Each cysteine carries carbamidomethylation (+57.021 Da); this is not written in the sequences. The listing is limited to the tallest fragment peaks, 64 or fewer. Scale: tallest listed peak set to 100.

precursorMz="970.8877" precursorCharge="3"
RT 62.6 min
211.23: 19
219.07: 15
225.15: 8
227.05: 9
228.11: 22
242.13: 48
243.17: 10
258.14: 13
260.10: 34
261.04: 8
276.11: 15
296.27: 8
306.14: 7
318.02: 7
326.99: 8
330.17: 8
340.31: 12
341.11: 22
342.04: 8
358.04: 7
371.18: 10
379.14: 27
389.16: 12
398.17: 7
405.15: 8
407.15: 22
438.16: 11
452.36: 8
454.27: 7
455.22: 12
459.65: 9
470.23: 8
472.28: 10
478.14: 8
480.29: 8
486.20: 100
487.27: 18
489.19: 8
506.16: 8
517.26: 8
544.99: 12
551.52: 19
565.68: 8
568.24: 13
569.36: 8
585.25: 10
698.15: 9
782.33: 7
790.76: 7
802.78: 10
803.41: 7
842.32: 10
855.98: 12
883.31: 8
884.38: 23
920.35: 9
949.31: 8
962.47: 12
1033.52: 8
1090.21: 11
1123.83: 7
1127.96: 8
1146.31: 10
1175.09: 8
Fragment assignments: 276.11 is y2, 389.16 is y3, 486.20 is y4, 585.25 is y5, 1146.31 is y20²⁺, 1175.09 is y21²⁺, 802.78 is y22³⁺, 260.10 is b3, 407.15 is b4, 506.16 is b5, 258.14 is y2-H2O, 371.18 is y3-H2O, 242.13 is b3-H2O, 379.14 is a4, 487.27 is y4 iso1
Plausible peptides:
1) TSAFVGGLLNIKPLLQMEDGKLVPLEK (firm)
Mods: none | Theoretical neutral mass: 2909.6300 Da | Error: +3.9 ppm | Matched intensity: 41% | Bond coverage: 9 of 26

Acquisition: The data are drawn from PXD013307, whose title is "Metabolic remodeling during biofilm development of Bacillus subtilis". The sample originates from Bacillus subtilis subsp. subtilis NCIB 3610 = ATCC 6051 = DSM 10. Conditions of this sample: strain: NCIB 3610; material: pellicle biofilm cells; time: 32 h. The sample was digested using trypsin. The spectra were recorded with HCD fragmentation. Fragment masses are of low resolution, good to about 0.5 m/z.